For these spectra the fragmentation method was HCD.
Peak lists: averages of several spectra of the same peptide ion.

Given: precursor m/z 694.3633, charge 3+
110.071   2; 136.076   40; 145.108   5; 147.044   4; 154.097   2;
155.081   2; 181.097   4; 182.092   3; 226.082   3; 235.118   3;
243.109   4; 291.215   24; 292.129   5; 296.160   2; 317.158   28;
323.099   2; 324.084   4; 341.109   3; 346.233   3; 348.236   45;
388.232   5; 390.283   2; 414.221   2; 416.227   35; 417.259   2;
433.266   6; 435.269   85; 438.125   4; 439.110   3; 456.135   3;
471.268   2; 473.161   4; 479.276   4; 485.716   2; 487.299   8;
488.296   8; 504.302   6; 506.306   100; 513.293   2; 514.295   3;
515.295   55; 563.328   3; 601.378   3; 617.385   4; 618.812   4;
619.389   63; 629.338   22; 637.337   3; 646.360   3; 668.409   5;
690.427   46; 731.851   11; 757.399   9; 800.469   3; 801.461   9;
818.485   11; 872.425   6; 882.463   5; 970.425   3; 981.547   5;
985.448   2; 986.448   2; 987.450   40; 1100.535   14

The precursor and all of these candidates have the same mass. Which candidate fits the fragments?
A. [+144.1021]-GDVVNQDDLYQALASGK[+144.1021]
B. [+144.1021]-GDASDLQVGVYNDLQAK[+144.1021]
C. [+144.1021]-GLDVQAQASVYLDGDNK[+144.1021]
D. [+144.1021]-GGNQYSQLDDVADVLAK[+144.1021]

Candidate A: [+144.1021]-GDVVNQDDLYQALASGK[+144.1021]. Looking at matched b and y ions, we get 16 for A, 3 for B, 1 for C and 1 for D.

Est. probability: 99%
Peak assignments: 136.076 -> imm. Y; 145.108 -> whole tag; 243.109 -> internal NQ; 291.215 -> y1; 292.129 -> internal YQ; 317.158 -> b2; 348.236 -> y2; 388.232 -> a3; 416.227 -> b3; 417.259 -> y3-H2O; 435.269 -> y3; 473.161 -> internal NQDD; 487.299 -> a4; 488.296 -> y4-H2O; 506.306 -> y4; 515.295 -> b4; 601.378 -> y5-H2O; 619.389 -> y5; 629.338 -> b5; 690.427 -> y6; 757.399 -> b6; 800.469 -> y7-H2O; 801.461 -> y7-NH3; 818.485 -> y7; 872.425 -> b7; 970.425 -> b8-NH3; 981.547 -> y8; 987.450 -> b8; 1100.535 -> b9